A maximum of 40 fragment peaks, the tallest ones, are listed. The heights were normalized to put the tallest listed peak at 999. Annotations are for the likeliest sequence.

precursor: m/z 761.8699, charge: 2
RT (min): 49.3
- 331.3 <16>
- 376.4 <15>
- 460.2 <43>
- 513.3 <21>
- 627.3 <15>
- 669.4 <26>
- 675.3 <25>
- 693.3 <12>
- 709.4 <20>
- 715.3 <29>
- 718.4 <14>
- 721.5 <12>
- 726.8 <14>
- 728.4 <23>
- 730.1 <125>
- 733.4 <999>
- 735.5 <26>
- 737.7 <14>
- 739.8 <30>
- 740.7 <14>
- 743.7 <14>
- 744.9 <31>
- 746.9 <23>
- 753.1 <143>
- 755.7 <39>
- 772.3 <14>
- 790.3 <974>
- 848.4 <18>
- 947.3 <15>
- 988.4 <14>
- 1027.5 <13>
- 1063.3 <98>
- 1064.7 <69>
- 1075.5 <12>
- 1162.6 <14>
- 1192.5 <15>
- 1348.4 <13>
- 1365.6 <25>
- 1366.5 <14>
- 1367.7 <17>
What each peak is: 460.2 -> b2, 675.3 -> b4, 715.3 -> y6-H2O, 733.4 -> y6, 753.1 -> precursor-H2O²⁺, 790.3 -> b5, 1063.3 -> y9
Candidates, best first:
#1 (tmt)-TESQDPTSSWR 99%
Chemical formula: C61[13C]4H100N17[15N]O24 | Calculated mass: 1521.7262 Da | Cleavages seen: 3 of 10 | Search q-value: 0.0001 | Precursor neutral mass: 1521.725 Da | Residues whose order the peaks leave open: T1-E2, S3-Q4, P6-R11

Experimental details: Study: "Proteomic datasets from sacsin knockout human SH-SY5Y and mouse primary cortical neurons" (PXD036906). The biological material was derived from Mus musculus. Enzyme: trypsin. Spectra were acquired by CID fragmentation. Expect fragment mass errors of up to 0.5 m/z.